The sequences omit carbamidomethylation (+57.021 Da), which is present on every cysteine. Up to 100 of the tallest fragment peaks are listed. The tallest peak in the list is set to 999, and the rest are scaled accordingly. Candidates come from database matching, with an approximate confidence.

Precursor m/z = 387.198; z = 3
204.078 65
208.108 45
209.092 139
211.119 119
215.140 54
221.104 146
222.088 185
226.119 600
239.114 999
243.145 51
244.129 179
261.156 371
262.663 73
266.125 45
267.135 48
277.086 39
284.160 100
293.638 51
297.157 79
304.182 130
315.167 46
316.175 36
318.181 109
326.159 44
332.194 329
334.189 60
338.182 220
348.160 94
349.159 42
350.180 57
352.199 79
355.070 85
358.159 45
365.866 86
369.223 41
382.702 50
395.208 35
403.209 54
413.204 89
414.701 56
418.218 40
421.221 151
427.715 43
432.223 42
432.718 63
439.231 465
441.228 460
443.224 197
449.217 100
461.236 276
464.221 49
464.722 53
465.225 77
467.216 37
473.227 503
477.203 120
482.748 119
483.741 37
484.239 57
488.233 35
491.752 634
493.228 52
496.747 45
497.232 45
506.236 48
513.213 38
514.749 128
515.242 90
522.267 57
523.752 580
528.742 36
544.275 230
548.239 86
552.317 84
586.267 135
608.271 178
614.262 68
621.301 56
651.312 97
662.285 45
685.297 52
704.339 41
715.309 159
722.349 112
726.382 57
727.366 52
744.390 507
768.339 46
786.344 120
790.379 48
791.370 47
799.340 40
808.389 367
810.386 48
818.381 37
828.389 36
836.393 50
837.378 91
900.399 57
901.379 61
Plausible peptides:
* LTHK(lac)M(ox)EANK, 0.75
Ions assigned: 261.156 (y2) | 332.194 (y3) | 461.236 (y4) | 608.271 (y5) | 808.389 (y6) | 473.227 (y7(2+)) | 523.752 (y8(2+)) | 215.140 (b2) | 352.199 (b3) | 552.317 (b4) | 350.180 (b5(2+)) | 828.389 (b6) | 414.701 (b6(2+)) | 243.145 (y2-H2O) | 244.129 (y2-NH3) | 315.167 (y3-NH3) | 443.224 (y4-H2O) | 544.275 (y5-CH4SO) | 744.390 (y6-CH4SO) | 790.379 (y6-H2O) | 791.370 (y6-NH3) | 441.228 (y7-CH4SO(2+)) | 464.221 (y7-H2O(2+)) | 491.752 (y8-CH4SO(2+)) | 514.749 (y8-H2O(2+)) | 515.242 (y8-NH3(2+)) | 334.189 (b3-H2O) | 810.386 (b6-H2O) | 365.866 (parent-CH4SO(3+)) | 421.221 (int. THK(lac)-H2O) | 439.231 (int. THK(lac)) | 477.203 (int. K(lac)M(ox)E) | 548.239 (int. K(lac)M(ox)EA) | 586.267 (int. THK(lac)M(ox)) | 614.262 (int. HK(lac)M(ox)E) | 464.722 (y7-H2O(2+) isotope)

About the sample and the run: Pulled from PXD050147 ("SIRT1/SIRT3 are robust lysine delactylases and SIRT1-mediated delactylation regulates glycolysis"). Sample organism: Homo sapiens. The study asks whether the sirtuins SIRT1 and SIRT3 remove lysine lactylation (Kla) and which proteins they target. Proteins from wild-type, SIRT1 knockout and SIRT3 knockout HepG2 cells were digested, and lactylated or acetylated peptides were enriched with pan-specific antibodies and quantified. Recorded for this sample: strain: HepG2; material: cells; health: hepatoblastoma; genotype: SIRT1 knockout; extract: lysine lactylation peptide enrichment (pan anti-Kla). Enzymatic digestion was performed using trypsin. How were the spectra acquired? On Q Exactive HF, using HCD.